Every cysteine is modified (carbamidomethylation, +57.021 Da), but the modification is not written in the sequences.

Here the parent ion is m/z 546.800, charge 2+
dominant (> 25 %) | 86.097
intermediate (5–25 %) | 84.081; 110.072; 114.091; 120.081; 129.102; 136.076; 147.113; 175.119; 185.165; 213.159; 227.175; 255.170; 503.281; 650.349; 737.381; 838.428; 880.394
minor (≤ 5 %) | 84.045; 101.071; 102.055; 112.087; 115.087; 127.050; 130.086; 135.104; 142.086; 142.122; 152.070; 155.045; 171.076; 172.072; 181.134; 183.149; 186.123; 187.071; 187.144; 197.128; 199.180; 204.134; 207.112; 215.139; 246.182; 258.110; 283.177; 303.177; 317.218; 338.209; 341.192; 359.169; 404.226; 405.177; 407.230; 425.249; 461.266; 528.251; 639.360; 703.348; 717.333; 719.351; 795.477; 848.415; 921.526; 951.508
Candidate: [Acetyl]-VLTSFGEAVK (probable, 90%)
Elemental formula: C50H81N11O16 | Theoretical neutral mass: 1091.5863 Da | Intensity explained: 62% | Backbone bonds with an ion: 8 of 9 | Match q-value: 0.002 | Neutral mass: 1091.585 Da | Order taken from the database: G6-E7
Labelled peaks: imm L/I 86.097 | a(1)+ 114.091 | y(7)+ 737.381 | y(8)+ 838.428 | imm F 120.081 | b(2)+ 255.170 | a(2)+ 227.175 | y(1)+ 147.113 | imm K-NH3 84.081 | y(5)+ 503.281 | y(6)+ 650.349 | y(1)-H2O+ 129.102 | int LT-CO 187.144 | y(1)-NH3+ 130.086 | y(3)+ 317.218 | b(1)+ 142.086 | int LT 215.139 | int GEA 258.110 | int LT-H2O 197.128 | b(3)-H2O+ 338.209 | y(2)+ 246.182 | imm E-H2O 84.045 | y(9)+ 951.508 | int GE 187.071 | int FGEA 405.177 | imm E 102.055

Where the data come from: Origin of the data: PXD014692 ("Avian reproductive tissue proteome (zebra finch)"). The sample derives from Taeniopygia guttata. Recorded for this sample: run type: fraction series; extract: RIPA buffer protein extract, SDS-PAGE in-gel tryptic digest. Digestion of the proteins employed trypsin. Peptides were fragmented with HCD and the spectra were recorded on Q Exactive.